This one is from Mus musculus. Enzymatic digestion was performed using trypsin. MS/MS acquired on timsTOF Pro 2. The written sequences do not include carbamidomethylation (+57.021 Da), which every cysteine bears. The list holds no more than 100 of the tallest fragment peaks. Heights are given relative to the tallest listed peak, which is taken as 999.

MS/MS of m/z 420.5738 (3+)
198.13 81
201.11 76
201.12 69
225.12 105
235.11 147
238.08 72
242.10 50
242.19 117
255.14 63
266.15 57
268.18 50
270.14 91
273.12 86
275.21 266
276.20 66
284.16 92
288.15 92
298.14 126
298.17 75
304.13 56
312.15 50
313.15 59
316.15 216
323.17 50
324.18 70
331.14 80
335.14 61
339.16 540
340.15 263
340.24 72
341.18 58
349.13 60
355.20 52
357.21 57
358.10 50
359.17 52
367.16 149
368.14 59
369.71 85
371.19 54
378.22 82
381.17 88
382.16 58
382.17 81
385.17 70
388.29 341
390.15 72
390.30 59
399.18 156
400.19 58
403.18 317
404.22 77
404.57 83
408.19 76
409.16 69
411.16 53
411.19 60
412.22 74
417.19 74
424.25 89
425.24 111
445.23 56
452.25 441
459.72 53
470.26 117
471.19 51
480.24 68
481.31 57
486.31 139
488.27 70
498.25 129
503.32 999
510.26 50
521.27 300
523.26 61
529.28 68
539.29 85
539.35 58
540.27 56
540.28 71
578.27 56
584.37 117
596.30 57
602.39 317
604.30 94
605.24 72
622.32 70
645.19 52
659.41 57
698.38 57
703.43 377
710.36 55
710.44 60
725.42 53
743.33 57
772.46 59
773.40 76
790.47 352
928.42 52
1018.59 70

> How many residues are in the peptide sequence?
11 residues.

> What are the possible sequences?
- QIDLSTVDLKK (confidence 99%)

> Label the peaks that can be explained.
503.32: y4
339.16: b3-H2O
452.25: b4-H2O
703.43: y6
790.47: y7
388.29: y3
403.18: int STVD
602.39: y5
275.21: y2
340.15: b3-NH3
316.15: int DLS
242.19: int LK
470.26: b4
584.37: y5-H2O
225.12: b2-NH3
539.29: b5-H2O
417.19: int DLST
1018.59: y9
772.46: y7-H2O
540.27: b5-NH3

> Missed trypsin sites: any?
n = 1; after K10.